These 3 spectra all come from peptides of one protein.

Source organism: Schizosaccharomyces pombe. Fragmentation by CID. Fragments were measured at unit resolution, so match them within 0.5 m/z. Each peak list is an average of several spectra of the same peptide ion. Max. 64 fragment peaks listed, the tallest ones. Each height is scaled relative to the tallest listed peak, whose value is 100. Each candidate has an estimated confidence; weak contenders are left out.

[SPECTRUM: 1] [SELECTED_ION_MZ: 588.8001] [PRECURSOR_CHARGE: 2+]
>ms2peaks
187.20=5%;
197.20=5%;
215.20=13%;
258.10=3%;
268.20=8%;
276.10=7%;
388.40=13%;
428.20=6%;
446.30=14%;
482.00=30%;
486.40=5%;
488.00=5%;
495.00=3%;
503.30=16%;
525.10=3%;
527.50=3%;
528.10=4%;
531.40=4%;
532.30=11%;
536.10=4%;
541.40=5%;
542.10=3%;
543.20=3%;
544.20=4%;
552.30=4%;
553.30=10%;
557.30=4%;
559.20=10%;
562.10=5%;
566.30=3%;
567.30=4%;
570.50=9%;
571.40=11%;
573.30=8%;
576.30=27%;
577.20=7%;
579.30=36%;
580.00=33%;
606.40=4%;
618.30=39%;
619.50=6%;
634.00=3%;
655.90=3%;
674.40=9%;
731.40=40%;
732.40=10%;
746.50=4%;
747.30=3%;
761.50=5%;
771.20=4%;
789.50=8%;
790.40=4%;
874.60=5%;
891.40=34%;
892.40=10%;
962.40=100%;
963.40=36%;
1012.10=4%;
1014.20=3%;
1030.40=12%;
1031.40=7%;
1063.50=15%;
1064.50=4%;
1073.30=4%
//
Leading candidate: ITAC[+57.0215]LDDLQK (99%)
Labelled peaks: 388.40: y3, 503.30: y4, 618.30: y5, 731.40: y6, 891.40: y7, 962.40: y8, 482.00: y8++, 1063.50: y9, 532.30: y9++, 215.20: b2, 446.30: b4, 559.20: b5, 674.40: b6, 789.50: b7, 1030.40: b9, 197.20: b2-H2O, 268.20: b3-H2O, 428.20: b4-H2O, 541.40: b5-H2O, 771.20: b7-H2O, 187.20: a2, 579.30: p-H2O++, 732.40: y6 M+1, 790.40: b7 M+1, 892.40: y7 M+1, 963.40: y8 M+1, 1031.40: b9 M+1, 1064.50: y9 M+1

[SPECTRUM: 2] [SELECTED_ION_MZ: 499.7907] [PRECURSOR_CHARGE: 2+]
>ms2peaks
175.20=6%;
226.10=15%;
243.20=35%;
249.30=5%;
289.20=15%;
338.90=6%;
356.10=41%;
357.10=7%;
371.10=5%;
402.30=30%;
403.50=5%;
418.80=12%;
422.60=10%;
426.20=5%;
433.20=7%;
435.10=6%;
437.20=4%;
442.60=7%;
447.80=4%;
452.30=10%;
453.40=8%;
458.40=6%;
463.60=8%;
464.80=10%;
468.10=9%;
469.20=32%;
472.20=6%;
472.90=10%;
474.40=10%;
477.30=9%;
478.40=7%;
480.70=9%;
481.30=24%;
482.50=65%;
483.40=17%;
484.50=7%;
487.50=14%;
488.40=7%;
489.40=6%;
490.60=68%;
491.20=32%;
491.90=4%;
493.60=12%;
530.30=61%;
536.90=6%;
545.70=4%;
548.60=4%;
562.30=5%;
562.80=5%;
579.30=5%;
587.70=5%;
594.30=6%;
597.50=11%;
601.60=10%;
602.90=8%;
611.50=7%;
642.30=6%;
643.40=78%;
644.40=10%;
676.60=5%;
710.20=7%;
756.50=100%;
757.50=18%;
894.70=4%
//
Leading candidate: NQLLQINR (99%)
Labelled peaks: 175.20: y1, 289.20: y2, 402.30: y3, 530.30: y4, 643.40: y5, 756.50: y6, 243.20: b2, 356.10: b3, 469.20: b4, 597.50: b5, 226.10: b2-NH3, 452.30: b4-NH3, 579.30: b5-H2O, 490.60: p-H2O++, 357.10: b3 M+1, 644.40: y5 M+1, 757.50: y6 M+1

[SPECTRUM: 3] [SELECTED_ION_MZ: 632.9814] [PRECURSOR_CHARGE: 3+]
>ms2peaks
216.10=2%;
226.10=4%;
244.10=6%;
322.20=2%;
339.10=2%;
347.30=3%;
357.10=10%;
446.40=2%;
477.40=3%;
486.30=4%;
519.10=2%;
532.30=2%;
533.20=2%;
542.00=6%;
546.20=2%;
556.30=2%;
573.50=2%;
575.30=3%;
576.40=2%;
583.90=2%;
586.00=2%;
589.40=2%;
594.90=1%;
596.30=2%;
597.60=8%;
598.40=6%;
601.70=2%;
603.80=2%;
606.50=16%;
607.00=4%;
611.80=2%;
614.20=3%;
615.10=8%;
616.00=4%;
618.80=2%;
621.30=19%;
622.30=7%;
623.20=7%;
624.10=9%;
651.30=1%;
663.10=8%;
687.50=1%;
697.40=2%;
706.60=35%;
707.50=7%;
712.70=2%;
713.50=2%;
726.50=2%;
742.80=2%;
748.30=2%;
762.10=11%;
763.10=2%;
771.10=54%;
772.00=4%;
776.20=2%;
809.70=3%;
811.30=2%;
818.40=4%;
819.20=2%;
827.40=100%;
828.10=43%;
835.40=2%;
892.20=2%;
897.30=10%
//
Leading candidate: NELESLEELQHEVATR (99%)
Labelled peaks: 347.30: y3, 446.40: y4, 575.30: y5, 477.40: y8++, 542.00: y9++, 606.50: y10++, 663.10: y11++, 706.60: y12++, 771.10: y13++, 827.40: y14++, 892.20: y15++, 244.10: b2, 357.10: b3, 486.30: b4, 811.30: b14++, 597.60: y10-H2O++, 762.10: y13-H2O++, 226.10: b2-H2O

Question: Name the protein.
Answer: Structural maintenance of chromosomes protein 3 (psm3, O42649).

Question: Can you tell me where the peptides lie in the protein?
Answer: NQLLQINR (397-404), ITACLDDLQK (701-710), NELESLEELQHEVATR (887-902).

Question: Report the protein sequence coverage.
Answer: The sequence coverage is 34 of 1194 residues, equal to 3%.